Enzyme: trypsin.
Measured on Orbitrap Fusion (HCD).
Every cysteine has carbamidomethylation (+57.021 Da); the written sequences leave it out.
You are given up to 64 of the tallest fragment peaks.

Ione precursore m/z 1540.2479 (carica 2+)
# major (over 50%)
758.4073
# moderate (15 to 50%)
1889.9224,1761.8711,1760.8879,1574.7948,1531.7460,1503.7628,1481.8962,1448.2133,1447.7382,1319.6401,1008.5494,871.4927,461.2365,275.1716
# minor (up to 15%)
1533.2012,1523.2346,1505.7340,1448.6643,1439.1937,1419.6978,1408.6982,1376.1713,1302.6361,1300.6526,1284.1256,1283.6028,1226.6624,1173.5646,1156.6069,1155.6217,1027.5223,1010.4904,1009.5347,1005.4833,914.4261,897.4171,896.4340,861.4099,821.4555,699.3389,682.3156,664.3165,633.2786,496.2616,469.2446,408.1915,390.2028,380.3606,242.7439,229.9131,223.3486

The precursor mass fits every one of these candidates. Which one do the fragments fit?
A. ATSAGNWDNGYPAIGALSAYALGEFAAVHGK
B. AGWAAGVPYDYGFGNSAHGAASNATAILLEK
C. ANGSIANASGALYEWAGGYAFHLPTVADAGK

Select C (ANGSIANASGALYEWAGGYAFHLPTVADAGK). Matches among the b and y ions: 0 for A, 0 for B and 17 for C.

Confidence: near certain, 99%
Annotation:
ion	m/z
y8	758.4073
y15	1503.7628
y16	1574.7948
p-17^2+	1531.7460
y9	871.4927
b14	1319.6401
y18	1889.9224
y5	461.2365
y10	1008.5494
y17	1760.8879
y3	275.1716
y12	1226.6624
b8-17	682.3156
b11-17	897.4171
y11	1155.6217
b11	914.4261
y29-17^2+	1439.1937
b8	699.3389
b12-17	1010.4904
y4	390.2028
b12	1027.5223
y25^2+	1283.6028
b11-18	896.4340
b13-17	1173.5646